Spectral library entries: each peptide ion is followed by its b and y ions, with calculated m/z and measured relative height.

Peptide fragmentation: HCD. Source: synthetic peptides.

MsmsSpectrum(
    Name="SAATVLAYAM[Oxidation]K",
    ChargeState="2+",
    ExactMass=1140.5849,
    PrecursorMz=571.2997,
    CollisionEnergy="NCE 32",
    peaks={147.113: (8, "y1"), 159.076: (88, "b2"), 230.114: (38, "b3"), 294.148: (26, "y2"), 331.161: (26, "b4"), 356.689: (2, "y6^2+"), 365.185: (30, "y3"), 406.223: (1, "y7^2+"), 430.230: (8, "b5"), 456.747: (1, "y8^2+"), 528.249: (40, "y4"), 543.314: (2, "b6"), 599.286: (65, "y5"), 614.351: (1, "b7"), 712.370: (100, "y6"), 811.438: (36, "y7"), 912.486: (27, "y8"), 983.523: (18, "y9"), 1054.560: (1, "y10")}
)

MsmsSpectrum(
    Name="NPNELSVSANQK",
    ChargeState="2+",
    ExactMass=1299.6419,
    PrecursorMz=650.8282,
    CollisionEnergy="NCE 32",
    peaks={147.113: (11, "y1"), 212.103: (53, "b2"), 275.171: (11, "y2"), 323.680: (1, "y6^2+"), 326.146: (10, "b3"), 389.214: (27, "y3"), 423.738: (1, "y8^2+"), 455.188: (25, "b4"), 460.251: (22, "y4"), 547.283: (81, "y5"), 568.273: (9, "b5"), 593.807: (38, "y11^2+"), 646.352: (39, "y6"), 655.305: (2, "b6"), 733.384: (100, "y7"), 841.405: (1, "b8"), 846.468: (56, "y8"), 912.442: (1, "b9"), 975.511: (43, "y9"), 1089.553: (26, "y10"), 1186.606: (1, "y11")}
)

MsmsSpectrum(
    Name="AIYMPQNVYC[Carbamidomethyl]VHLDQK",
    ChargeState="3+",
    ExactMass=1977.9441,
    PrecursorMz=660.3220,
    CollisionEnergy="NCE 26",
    peaks={147.113: (1, "y1"), 185.128: (11, "b2"), 275.171: (6, "y2"), 348.192: (22, "b3"), 370.208: (1, "y6^2+"), 390.198: (2, "y3"), 450.224: (1, "y7^2+"), 479.232: (2, "b4"), 503.282: (2, "y4"), 531.755: (1, "y8^2+"), 638.311: (2, "y10^2+"), 640.341: (3, "y5"), 702.340: (2, "y11^2+"), 739.410: (1, "y6"), 750.867: (100, "y12^2+"), 816.387: (15, "y13^2+"), 897.919: (16, "y14^2+"), 899.440: (3, "y7"), 1062.504: (7, "y8"), 1161.572: (1, "y9"), 1275.615: (3, "y10"), 1500.726: (1, "y12")}
)

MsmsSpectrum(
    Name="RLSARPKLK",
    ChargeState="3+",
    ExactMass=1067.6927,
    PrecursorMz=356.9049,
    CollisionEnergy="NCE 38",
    peaks={147.113: (47, "y1"), 260.197: (11, "y2"), 270.192: (20, "b2"), 292.685: (50, "b5^2+"), 341.211: (25, "b6^2+"), 357.224: (27, "b3"), 400.261: (33, "y7^2+"), 405.259: (100, "b7^2+"), 428.262: (57, "b4"), 461.801: (13, "b8^2+"), 681.415: (17, "b6")}
)

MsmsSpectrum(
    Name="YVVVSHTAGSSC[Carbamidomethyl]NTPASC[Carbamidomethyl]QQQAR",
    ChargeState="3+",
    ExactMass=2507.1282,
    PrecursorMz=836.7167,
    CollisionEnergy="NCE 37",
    peaks={175.119: (13, "y1"), 246.156: (9, "y2"), 263.139: (45, "b2"), 362.207: (14, "b3"), 374.215: (10, "y3"), 395.685: (1, "y6^2+"), 439.201: (1, "y7^2+"), 461.276: (3, "b4"), 502.273: (12, "y4"), 523.246: (17, "y9^2+"), 548.308: (1, "b5"), 630.332: (11, "y5"), 685.367: (3, "b6"), 732.333: (1, "b14^2+"), 786.414: (8, "b7"), 790.362: (17, "y6"), 857.452: (5, "b8"), 877.394: (43, "y7"), 914.473: (5, "b9"), 948.432: (27, "y8"), 1045.484: (100, "y9"), 1088.537: (3, "b11"), 1146.532: (5, "y10"), 1248.568: (1, "b12"), 1260.575: (3, "y11"), 1362.611: (3, "b13"), 1463.658: (1, "b14"), 1651.691: (1, "y15")}
)

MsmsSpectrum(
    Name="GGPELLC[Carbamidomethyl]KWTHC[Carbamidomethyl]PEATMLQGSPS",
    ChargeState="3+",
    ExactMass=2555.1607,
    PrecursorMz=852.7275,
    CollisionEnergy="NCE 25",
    peaks={203.103: (100, "y2"), 212.103: (1, "b3"), 290.135: (5, "y3"), 341.146: (3, "b4"), 347.156: (1, "y4"), 454.230: (7, "b5"), 475.215: (2, "y5"), 567.314: (5, "b6"), 640.316: (1, "b11^2+"), 720.332: (3, "b12^2+"), 727.344: (3, "b7"), 820.387: (1, "y8"), 833.379: (2, "b14^2+"), 855.439: (1, "b8"), 868.898: (4, "b15^2+"), 915.419: (1, "y16^2+"), 919.422: (10, "b16^2+"), 984.942: (17, "b17^2+"), 1041.484: (13, "b18^2+"), 1105.513: (11, "b19^2+"), 1134.024: (5, "b20^2+"), 1142.566: (2, "b10"), 1177.540: (21, "b21^2+"), 1279.625: (1, "b11"), 1439.656: (2, "b12"), 1515.657: (1, "y14"), 1536.709: (1, "b13")}
)

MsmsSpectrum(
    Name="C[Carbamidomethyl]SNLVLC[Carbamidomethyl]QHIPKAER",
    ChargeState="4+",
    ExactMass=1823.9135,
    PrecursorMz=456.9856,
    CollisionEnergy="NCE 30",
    peaks={175.119: (13, "y1"), 248.070: (13, "b2"), 252.150: (1, "y4^2+"), 300.677: (12, "y5^2+"), 304.162: (2, "y2"), 362.113: (41, "b3"), 375.199: (8, "y3"), 380.198: (8, "y9^3+"), 417.892: (19, "y10^3+"), 425.748: (11, "y7^2+"), 450.915: (7, "y11^3+"), 475.197: (46, "b4"), 488.610: (2, "y12^3+"), 489.778: (7, "y8^2+"), 503.294: (5, "y4"), 569.793: (67, "y9^2+"), 574.265: (9, "b5"), 600.346: (100, "y5"), 626.335: (80, "y10^2+"), 675.869: (17, "y11^2+"), 713.430: (18, "y6"), 732.411: (4, "y12^2+"), 850.489: (16, "y7"), 978.548: (5, "y8")}
)

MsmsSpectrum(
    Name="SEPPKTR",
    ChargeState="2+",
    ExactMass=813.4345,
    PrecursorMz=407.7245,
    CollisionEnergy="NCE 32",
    peaks={175.119: (7, "y1"), 217.082: (14, "b2"), 251.161: (15, "y4^2+"), 276.167: (3, "y2"), 299.687: (100, "y5^2+"), 404.262: (5, "y3"), 501.314: (51, "y4"), 598.367: (56, "y5")}
)

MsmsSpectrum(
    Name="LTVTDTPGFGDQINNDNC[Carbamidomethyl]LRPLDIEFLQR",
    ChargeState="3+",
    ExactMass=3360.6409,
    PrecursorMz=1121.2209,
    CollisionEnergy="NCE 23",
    peaks={175.119: (6, "y1"), 215.139: (18, "b2"), 303.178: (2, "y2"), 314.207: (4, "b3"), 415.255: (15, "b4"), 416.262: (4, "y3"), 530.282: (16, "b5"), 563.330: (4, "y4"), 631.330: (35, "b6"), 643.864: (4, "y10^2+"), 692.373: (2, "y5"), 700.406: (1, "y11^2+"), 780.422: (3, "y12^2+"), 805.457: (17, "y6"), 837.443: (9, "y13^2+"), 894.957: (3, "y14^2+"), 920.484: (1, "y7"), 932.472: (5, "b9"), 951.978: (5, "y15^2+"), 989.494: (2, "b10"), 1009.000: (19, "y16^2+"), 1065.542: (7, "y17^2+"), 1104.521: (3, "b11"), 1129.571: (16, "y18^2+"), 1187.084: (6, "y19^2+"), 1215.595: (30, "y20^2+"), 1232.579: (1, "b12"), 1289.129: (7, "y21^2+"), 1317.640: (10, "y22^2+"), 1345.663: (2, "b13"), 1366.167: (100, "y23^2+"), 1416.690: (12, "y24^2+"), 1474.204: (9, "y25^2+"), 1524.728: (7, "y26^2+"), 1574.262: (2, "y27^2+"), 1673.879: (2, "y13")}
)

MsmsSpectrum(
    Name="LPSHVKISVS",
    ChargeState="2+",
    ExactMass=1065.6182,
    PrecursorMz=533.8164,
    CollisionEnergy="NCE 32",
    peaks={106.050: (14, "y1"), 205.118: (16, "y2"), 211.144: (16, "b2"), 292.150: (3, "y3"), 298.176: (5, "b3"), 331.703: (4, "b6^2+"), 385.232: (29, "y7^2+"), 388.245: (3, "b7^2+"), 405.234: (4, "y4"), 428.748: (24, "y8^2+"), 431.761: (9, "b8^2+"), 435.235: (11, "b4"), 477.274: (100, "y9^2+"), 481.295: (17, "b9^2+"), 533.329: (33, "y5"), 632.398: (17, "y6"), 662.398: (21, "b6"), 769.457: (13, "y7"), 775.482: (9, "b7"), 856.489: (19, "y8"), 862.515: (12, "b8"), 953.541: (8, "y9"), 961.583: (2, "b9")}
)

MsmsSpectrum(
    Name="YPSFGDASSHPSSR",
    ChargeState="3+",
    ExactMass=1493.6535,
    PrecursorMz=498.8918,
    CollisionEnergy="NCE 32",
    peaks={175.119: (3, "y1"), 223.622: (7, "y4^2+"), 261.123: (14, "b2"), 262.151: (1, "y2"), 292.151: (6, "y5^2+"), 335.667: (3, "y6^2+"), 348.155: (3, "b3"), 349.183: (6, "y3"), 379.183: (5, "y7^2+"), 414.702: (19, "y8^2+"), 446.236: (100, "y4"), 472.215: (7, "y9^2+"), 495.224: (1, "b4"), 500.726: (41, "y10^2+"), 525.220: (1, "b10^2+"), 574.260: (41, "y11^2+"), 583.295: (14, "y5"), 617.262: (1, "b12^2+"), 617.776: (62, "y12^2+"), 666.302: (18, "y13^2+"), 667.272: (2, "b6"), 670.327: (13, "y6"), 738.309: (1, "b7"), 757.359: (17, "y7"), 825.341: (1, "b8"), 828.396: (12, "y8"), 912.373: (1, "b9"), 943.423: (5, "y9"), 1000.444: (18, "y10"), 1049.432: (1, "b10"), 1147.513: (3, "y11"), 1234.545: (2, "y12")}
)